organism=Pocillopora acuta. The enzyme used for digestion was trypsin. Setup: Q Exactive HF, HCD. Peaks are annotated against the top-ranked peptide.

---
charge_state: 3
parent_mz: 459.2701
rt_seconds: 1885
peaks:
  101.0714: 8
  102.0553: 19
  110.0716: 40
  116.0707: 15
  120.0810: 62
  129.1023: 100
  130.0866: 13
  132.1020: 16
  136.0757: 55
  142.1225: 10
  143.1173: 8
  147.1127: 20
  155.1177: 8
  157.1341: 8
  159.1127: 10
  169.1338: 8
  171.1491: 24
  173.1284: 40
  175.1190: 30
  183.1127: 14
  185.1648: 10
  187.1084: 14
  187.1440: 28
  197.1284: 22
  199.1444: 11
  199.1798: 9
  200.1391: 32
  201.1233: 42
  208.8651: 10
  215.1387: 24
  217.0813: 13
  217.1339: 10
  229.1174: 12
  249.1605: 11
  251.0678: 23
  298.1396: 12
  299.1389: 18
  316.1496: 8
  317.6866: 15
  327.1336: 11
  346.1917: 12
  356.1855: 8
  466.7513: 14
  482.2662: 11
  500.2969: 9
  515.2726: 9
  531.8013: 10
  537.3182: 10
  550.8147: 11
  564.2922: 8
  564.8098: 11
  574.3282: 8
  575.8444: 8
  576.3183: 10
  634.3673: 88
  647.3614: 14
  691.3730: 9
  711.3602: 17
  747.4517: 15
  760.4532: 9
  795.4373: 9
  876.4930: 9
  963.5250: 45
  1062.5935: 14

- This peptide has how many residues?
  It contains 12 residues.

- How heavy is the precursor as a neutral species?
  Mass (neutral) 1374.788 Da, computed as (m/z − 1.00728) × 3.

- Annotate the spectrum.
  634.3673	y5+
120.0810	immonium F
963.5250	y8+
175.1190	y1+
187.1440	a2+
215.1387	b2+
197.1284	b2-H2O+
102.0553	immonium E
747.4517	y6+
317.6866	y5++
1062.5935	y9+
298.1396	internal VSE-H2O
482.2662	y8++
537.3182	y4+
531.8013	y9++
876.4930	y7+
316.1496	internal VSE

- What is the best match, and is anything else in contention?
  ITVVSEIPFSKR
Confidence: 99%
Close rivals: none in contention

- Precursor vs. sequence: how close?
  We calculate m/z 459.2696, so the error is +1.0 ppm.

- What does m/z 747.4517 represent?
  The signal at m/z 747.4517 corresponds to y6+, namely the last 6 residues (IPFSKR), charge 1+.

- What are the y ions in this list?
  y1, y4, y5, y6, y7, y8 and y9.